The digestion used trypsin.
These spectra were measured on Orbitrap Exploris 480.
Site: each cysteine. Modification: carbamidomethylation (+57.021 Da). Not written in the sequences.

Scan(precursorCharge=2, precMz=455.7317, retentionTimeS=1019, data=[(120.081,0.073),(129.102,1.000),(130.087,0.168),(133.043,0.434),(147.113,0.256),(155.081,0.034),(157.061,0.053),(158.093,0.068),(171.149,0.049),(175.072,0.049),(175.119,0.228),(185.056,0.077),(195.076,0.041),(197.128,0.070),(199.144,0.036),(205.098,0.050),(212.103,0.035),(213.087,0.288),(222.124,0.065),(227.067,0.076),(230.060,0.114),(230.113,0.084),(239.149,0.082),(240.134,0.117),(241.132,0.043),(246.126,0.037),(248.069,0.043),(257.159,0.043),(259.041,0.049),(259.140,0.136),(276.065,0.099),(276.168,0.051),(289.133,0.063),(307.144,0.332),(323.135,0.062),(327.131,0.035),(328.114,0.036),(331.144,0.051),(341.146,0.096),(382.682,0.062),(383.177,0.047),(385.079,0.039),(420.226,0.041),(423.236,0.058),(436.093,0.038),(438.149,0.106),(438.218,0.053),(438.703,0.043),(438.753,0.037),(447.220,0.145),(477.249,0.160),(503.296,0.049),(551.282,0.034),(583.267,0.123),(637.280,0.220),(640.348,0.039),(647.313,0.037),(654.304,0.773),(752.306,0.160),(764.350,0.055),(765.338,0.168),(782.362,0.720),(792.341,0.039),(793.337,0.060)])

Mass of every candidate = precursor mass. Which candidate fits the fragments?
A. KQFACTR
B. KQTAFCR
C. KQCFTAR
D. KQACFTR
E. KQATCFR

D, sequence KQACFTR.

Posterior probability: 99%
Interpreted peaks: Imm-F (120.081), Imm-C(cam) (133.043), y1-NH3 (158.093), y1 (175.119), b2-H2O (239.149), b2-NH3 (240.134), b2 (257.159), y2-NH3 (259.140), y2 (276.168), y6-H2O^2 (382.682), y3 (423.236), parent-NH3^2 (447.220), y4 (583.267), y5-NH3 (637.280), y5 (654.304), y6-H2O (764.350), y6-NH3 (765.338), y6 (782.362)